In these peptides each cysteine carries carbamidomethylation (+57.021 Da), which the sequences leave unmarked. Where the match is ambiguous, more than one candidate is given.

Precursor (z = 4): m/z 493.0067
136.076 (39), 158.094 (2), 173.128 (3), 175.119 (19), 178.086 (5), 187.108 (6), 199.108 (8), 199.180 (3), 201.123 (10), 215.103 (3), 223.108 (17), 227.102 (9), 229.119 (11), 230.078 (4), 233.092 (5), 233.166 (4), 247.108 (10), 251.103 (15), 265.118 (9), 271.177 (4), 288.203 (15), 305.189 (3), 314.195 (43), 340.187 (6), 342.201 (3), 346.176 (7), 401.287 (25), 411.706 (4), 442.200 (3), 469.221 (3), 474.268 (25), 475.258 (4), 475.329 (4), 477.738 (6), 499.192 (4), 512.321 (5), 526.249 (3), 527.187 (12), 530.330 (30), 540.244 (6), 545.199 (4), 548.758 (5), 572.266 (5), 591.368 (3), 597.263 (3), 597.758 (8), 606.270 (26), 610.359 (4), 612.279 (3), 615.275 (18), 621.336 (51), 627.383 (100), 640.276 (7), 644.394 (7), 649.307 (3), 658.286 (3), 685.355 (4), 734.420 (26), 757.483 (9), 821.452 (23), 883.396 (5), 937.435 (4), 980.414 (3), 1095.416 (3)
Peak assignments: 175.119 -> y1, 288.203 -> y2, 401.287 -> y3, 530.330 -> y4, 627.383 -> y5, 314.195 -> y5(2+), 545.199 -> b4, 658.286 -> b5, 615.275 -> b10(2+), 158.094 -> y1-NH3, 271.177 -> y2-NH3, 512.321 -> y4-H2O, 610.359 -> y5-NH3, 305.189 -> y5-H2O(2+), 527.187 -> b4-H2O, 640.276 -> b5-H2O, 883.396 -> b7-H2O, 442.200 -> b7-H2O(2+), 548.758 -> b9-H2O(2+), 606.270 -> b10-H2O(2+), 265.118 -> a2, 187.108 -> DV-CO internal, 199.108 -> PE-CO internal, 201.123 -> DL-CO internal, 215.103 -> DV internal, 227.102 -> PE internal, 229.119 -> DL internal, 230.078 -> ND internal, 340.187 -> LPE internal, 136.076 -> immonium Y
First choice: EYDHIKDVNDLPELLR (almost certain, 99%)
Modifications: none
Chemical formula: C87H137N23O29
Precursor mass error: +1.2 ppm
Share of listed intensity explained: 60%
Bonds covered: 8 of 15
From protein: Inorganic pyrophosphatase (ppa, A0A6L9JM01)
Protein positions: 117-132
Species: Photorhabdus laumondii
Precursor neutral mass: 1967.998 Da
Order not shown by the fragments: E1-H4, K6-D10

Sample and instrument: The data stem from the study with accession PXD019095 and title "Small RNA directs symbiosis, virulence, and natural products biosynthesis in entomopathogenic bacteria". This sample is of Photorhabdus laumondii origin. Cleaved with trypsin. Instrument used: Q Exactive.